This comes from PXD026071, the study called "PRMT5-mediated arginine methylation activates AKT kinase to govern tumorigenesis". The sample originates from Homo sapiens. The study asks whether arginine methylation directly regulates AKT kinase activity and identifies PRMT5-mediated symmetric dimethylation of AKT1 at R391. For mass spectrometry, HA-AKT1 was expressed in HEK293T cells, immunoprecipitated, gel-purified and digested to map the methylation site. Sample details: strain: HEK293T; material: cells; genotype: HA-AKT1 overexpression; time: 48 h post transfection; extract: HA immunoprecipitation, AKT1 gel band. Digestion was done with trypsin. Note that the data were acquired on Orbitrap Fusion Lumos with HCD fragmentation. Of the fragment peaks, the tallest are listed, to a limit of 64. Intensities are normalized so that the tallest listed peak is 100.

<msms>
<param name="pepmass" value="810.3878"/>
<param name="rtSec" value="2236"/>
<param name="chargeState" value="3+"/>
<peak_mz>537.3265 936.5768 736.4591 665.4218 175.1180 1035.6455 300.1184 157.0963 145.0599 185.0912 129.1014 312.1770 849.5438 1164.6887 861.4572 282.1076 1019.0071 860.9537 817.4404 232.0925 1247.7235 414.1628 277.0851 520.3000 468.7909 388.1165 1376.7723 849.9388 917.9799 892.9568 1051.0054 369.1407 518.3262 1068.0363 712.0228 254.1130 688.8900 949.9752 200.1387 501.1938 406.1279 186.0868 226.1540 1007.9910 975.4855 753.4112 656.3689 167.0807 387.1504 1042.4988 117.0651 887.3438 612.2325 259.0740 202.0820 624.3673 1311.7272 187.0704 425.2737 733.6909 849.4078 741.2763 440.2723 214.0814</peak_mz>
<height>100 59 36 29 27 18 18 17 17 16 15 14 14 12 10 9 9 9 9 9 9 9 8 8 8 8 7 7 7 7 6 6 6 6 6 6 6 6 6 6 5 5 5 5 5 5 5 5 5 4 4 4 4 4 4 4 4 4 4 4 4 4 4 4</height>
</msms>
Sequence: SGSPSDNSGAEEM(ox)EVSLAKPKHR 0.99
Monoisotopic mass: 2428.1289 Da
Precursor error: +5.2 ppm
Backbone bonds with an ion: 16 of 22
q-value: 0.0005
Protein: RAC-alpha serine/threonine-protein kinase (AKT1, P31749)
Taxon: Homo sapiens
Neutral mass: 2428.142 Da
Residues the ladder does not order: S1-G2, S5-D6, S8-E12
Peak identities:
175.1180: y1 +R
312.1770: y2 +H
440.2723: y3 +K
537.3265: y4 +P
665.4218: y5 +K
736.4591: y6 +A
849.5438: y7 +L
425.2737: y7++
936.5768: y8 +S
468.7909: y8++
1035.6455: y9 +V
518.3262: y9++
1164.6887: y10 +E
1311.7272: y11 +M(ox)
656.3689: y11++
892.9568: y16++
949.9752: y17++ +N
1051.0054: y19++ +SD
145.0599: b2 +SG
232.0925: b3 +S
520.3000: y4-NH3
1247.7235: y11-CH4SO
624.3673: y11-CH4SO++
1376.7723: y12-CH4SO
860.9537: y16-CH4SO++
917.9799: y17-CH4SO++
1019.0071: y19-CH4SO++
1042.4988: y19-NH3++
214.0814: b3-H2O
117.0651: a2
157.0963: SP-CO internal
167.0807: SP-H2O internal
185.0912: SP internal
200.1387: AK internal
202.0820: NS internal
226.1540: KP internal
259.0740: EM(ox)-H2O internal
277.0851: EM(ox) internal
282.1076: PSD-H2O internal
300.1184: PSD internal
387.1504: SPSD internal
388.1165: EEM(ox)-H2O internal
406.1279: EEM(ox) internal
414.1628: PSDN internal
501.1938: PSDNS internal
861.4572: y16-CH4SO++ isotope